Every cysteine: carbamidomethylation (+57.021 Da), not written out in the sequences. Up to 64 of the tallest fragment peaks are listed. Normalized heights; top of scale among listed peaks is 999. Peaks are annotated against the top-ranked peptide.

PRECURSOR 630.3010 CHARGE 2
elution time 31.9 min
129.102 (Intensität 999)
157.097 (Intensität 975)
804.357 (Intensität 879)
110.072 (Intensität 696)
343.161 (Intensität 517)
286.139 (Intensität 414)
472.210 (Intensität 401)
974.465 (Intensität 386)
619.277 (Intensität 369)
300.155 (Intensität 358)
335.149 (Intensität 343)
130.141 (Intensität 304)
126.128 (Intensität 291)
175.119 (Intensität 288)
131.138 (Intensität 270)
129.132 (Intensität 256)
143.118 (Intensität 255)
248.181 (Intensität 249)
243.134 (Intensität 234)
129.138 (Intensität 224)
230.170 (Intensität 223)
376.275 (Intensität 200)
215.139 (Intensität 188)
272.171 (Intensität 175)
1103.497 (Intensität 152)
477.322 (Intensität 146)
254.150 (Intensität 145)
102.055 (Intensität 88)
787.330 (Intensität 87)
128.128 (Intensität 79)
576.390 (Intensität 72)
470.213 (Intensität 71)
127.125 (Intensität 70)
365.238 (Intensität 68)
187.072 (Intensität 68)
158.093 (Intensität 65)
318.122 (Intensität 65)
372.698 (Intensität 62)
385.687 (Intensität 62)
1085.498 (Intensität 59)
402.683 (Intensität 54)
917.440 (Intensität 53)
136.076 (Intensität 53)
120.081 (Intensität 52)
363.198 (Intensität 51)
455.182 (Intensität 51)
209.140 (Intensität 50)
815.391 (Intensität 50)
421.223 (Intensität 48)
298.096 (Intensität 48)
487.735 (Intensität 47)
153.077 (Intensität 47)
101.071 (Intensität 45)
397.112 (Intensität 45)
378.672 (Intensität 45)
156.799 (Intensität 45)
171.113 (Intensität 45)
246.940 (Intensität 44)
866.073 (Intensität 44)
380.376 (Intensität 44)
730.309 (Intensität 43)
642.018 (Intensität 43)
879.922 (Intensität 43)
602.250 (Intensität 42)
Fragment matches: 101.071 Imm-Q | 102.055 Imm-E | 110.072 Imm-H | 120.081 Imm-F | 129.102 a1+ | 143.118 internal GI-CO | 157.097 b1+ | 158.093 y1-NH3+ | 171.113 internal GI | 175.119 y1+ | 187.072 internal EG | 286.139 b2+ | 298.096 internal HC | 300.155 internal EGI | 318.122 y2-NH3+ | 335.149 y2+ | 343.161 b3+ | 402.683 y6++ | 455.182 y3-NH3+ | 470.213 internal GQFH | 472.210 y3+ | 487.735 y8++ | 602.250 y4-NH3+ | 619.277 y4+ | 730.309 y5-NH3+ | 787.330 y6-NH3+ | 804.357 y6+ | 917.440 y7+ | 974.465 y8+ | 1103.497 y9+
Candidate: (+43.01)-LEGIGQFHCR
ID confidence: confident
Mods: carbamylation on the N-terminus
Molecular formula: C53H82N18O16S
Theoretical neutral mass: 1258.5877 Da
Precursor error: -0.2 ppm
Intensity explained: 66%
Source protein: Microtubule-actin cross-linking factor 1, isoforms 1/2/3/4/5 (MACF1, Q9UPN3)
Protein's organism: Homo sapiens
Measured neutral mass: 1258.587 Da

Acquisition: Species of origin: Homo sapiens. Sample conditions: strain: U1810; material: lung cancer cell line cells; time: 32 h after transfection; method: TMT-10plex, HiRIEF, Q Exactive. Proteins were subjected to digestion with trypsin. Fragmentation was carried out by HCD.